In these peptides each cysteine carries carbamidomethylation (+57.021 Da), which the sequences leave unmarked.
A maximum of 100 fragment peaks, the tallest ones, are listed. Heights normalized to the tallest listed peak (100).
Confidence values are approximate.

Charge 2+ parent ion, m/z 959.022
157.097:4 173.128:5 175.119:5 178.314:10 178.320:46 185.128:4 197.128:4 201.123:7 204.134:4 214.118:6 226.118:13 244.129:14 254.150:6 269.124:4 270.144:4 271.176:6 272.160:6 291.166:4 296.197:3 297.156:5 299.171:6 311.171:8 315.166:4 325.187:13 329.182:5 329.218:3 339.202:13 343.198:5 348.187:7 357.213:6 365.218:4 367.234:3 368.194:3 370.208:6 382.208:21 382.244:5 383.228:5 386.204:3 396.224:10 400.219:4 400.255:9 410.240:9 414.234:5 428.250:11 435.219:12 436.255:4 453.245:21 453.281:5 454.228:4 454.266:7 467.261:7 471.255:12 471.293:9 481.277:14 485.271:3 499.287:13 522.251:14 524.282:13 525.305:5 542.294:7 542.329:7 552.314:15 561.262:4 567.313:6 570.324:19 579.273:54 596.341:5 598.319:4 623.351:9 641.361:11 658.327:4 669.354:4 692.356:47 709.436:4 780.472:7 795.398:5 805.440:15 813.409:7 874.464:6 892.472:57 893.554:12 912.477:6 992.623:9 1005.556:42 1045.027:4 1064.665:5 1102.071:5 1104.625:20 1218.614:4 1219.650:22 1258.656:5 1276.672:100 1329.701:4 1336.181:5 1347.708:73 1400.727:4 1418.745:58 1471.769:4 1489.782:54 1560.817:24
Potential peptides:
  GVSLAAAAGDVISIIGSSGSGK (almost certain, 99%)
Modified residues: none | Formula: C81H141N23O30 | Monoisotopic mass: 1916.0215 Da | Matched intensity: 71% | Backbone bonds with an ion: 19 of 21
Peak assignments:
157.097 b2
173.128 int. SL-CO
185.128 int. LA
201.123 int. SL
204.134 y2
214.118 int. AAA
226.118 b3-H2O
244.129 b3
254.150 int. SLA-H2O
272.160 int. SLA
291.166 y3
329.218 a4
339.202 b4-H2O
343.198 int. SLAA
348.187 y4
357.213 b4
400.255 a5
410.240 b5-H2O
428.250 b5
435.219 y5
471.293 a6
481.277 b6-H2O
499.287 b6
522.251 y6
542.329 a7
552.314 b7-H2O
561.262 y7-H2O
570.324 b7
579.273 y7
623.351 b8-H2O
641.361 b8
692.356 y8
795.398 b10-H2O
805.440 y9
813.409 b10
874.464 y10-H2O
892.472 y10
912.477 b11
1005.556 y11
1104.625 y12
1219.650 y13
1258.656 y14-H2O
1276.672 y14
1329.701 y15-H2O
1347.708 y15
1400.727 y16-H2O
1418.745 y16
1471.769 y17-H2O
1489.782 y17
1560.817 y18

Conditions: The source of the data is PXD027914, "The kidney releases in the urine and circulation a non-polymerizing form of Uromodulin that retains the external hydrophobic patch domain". The sample: organism: Homo sapiens; method: Orbitrap Fusion Lumos, trypsin digest, EThcD. Protein digestion was performed with trypsin. The method of fragmentation was HCD.